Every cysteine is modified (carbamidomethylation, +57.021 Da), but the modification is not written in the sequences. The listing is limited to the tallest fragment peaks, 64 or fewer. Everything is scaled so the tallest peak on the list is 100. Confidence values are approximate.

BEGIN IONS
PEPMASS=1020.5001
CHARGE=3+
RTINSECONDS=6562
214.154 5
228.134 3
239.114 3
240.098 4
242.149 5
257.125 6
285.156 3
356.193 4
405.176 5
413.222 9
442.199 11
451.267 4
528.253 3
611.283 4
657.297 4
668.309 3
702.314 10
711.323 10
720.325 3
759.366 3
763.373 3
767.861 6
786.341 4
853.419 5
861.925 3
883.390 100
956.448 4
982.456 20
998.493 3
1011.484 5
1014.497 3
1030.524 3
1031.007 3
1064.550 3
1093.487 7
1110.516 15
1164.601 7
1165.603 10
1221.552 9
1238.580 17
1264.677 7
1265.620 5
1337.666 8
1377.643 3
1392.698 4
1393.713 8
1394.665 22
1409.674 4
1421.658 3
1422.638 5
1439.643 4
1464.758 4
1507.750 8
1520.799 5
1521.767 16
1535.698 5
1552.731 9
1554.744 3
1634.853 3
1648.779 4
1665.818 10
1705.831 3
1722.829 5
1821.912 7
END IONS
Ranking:
1. QLMDEYDRTLSSIIGVQQVPEEDTHR (near certain, 98%)
PTMs: none
Calculated mass: 3058.4666 Da
Error: +3.9 ppm
Explained intensity: 76%
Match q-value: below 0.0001
Protein match: UTP--glucose-1-phosphate uridylyltransferase (BATR1942_15735, A0ABM5M1Q4)
Residues: 144-169
Neutral mass: 3058.478 Da
Peak annotations:
- a2, 214.15
- int. VQ, 228.13
- int. TH, 239.11
- b2, 242.15
- int. QQ, 257.13
- int. GVQ, 285.16
- int. VQQ, 356.19
- y3, 413.22
- y7++, 442.20
- y4, 528.25
- y10-NH3++, 611.28
- y5, 657.30
- b11-NH3++, 668.31
- b12-H2O++, 711.32
- b12++, 720.33
- b13-H2O++, 767.86
- y6, 786.34
- b15-NH3++, 853.42
- b15++, 861.93
- y7, 883.39
- y8, 982.46
- parent-H2O+++, 1014.50
- b18-H2O++, 1030.52
- b18-NH3++, 1031.01
- y9-NH3, 1093.49
- y9, 1110.52
- y10-NH3, 1221.55
- y10, 1238.58
- y11, 1337.67
- y12-NH3, 1377.64
- y12, 1394.67
- y24++, 1409.67
- b12-H2O, 1421.66
- b12-NH3, 1422.64
- b12, 1439.64
- y13, 1507.75
- b13-NH3, 1535.70
- b13, 1552.73
- b14-NH3, 1648.78
- b14, 1665.82
- b15-NH3, 1705.83
- b15, 1722.83
- b16, 1821.91

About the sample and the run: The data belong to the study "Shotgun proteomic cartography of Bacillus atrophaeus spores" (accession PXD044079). Sample from Bacillus atrophaeus ATCC 9372. Sample conditions: strain: ATCC 9372; material: spores; extract: SDS-PAGE single band, trypsin digest. Enzyme used for proteolysis: trypsin. Mass spectrometer used: Q Exactive HF.